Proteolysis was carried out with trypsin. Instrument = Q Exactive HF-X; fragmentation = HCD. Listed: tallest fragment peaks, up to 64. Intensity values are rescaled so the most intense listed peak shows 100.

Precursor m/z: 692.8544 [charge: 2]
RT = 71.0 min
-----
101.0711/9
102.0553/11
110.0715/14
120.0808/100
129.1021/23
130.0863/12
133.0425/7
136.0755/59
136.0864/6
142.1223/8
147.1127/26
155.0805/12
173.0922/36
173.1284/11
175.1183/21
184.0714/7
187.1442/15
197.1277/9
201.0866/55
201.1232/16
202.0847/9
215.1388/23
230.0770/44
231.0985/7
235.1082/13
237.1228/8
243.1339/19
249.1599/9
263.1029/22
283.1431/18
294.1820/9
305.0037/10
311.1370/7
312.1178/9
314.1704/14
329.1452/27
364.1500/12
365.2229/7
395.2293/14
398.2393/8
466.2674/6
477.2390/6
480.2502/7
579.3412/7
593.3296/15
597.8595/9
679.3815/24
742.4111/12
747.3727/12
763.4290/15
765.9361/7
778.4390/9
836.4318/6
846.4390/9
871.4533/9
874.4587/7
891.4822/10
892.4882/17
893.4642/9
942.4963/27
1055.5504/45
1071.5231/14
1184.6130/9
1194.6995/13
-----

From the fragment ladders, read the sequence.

With a charge of 2+, the precursor at m/z 692.8544 amounts to 1383.694 Da as a neutral molecule.

y series from the C-terminal end, starting value H2O + H+ (19.018):
y1 147.1127: +128.0949 = K
y2 294.1820: +147.0693 = F
y3 395.2293: +101.0473 = T
y4 466.2674: +71.0381 = A
y5 579.3412: +113.0738 = L/I
y6 742.4111: +163.0699 = Y
y7 871.4533: +129.0422 = E
y8 942.4963: +71.0430 = A
y9 1071.5231: +129.0268 = E
y10 1184.6130: +113.0899 = L/I
Going from the last y ion to the whole peptide (MH+): 200.09 = possibly A + E (order not shown)

Here is the b series, read from the N-terminus and starting from a proton (1.007):
b2 201.0866: +200.0793 = possibly A + E (order not shown)
b3 314.1704: +113.0838 = L/I

Result: <gap 200.0793>LEAEYLATFK, incomplete where a mass is shown. L = Leu or Ile.

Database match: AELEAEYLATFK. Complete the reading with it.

- AE: calculated 200.080, observed 200.0793
The peptide's calculated mass is 1383.692 Da.

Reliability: confident, 99%
Fragment ions:
102.0553 E immonium
120.0808 F immonium
129.1021 y1-H2O
130.0863 y1-NH3
136.0755 Y immonium
147.1127 y1
173.0922 a2
201.0866 b2
294.1820 y2
314.1704 b3
364.1500 internal AEY
395.2293 y3
466.2674 y4
579.3412 y5
742.4111 y6
871.4533 y7
942.4963 y8
1071.5231 y9
1184.6130 y10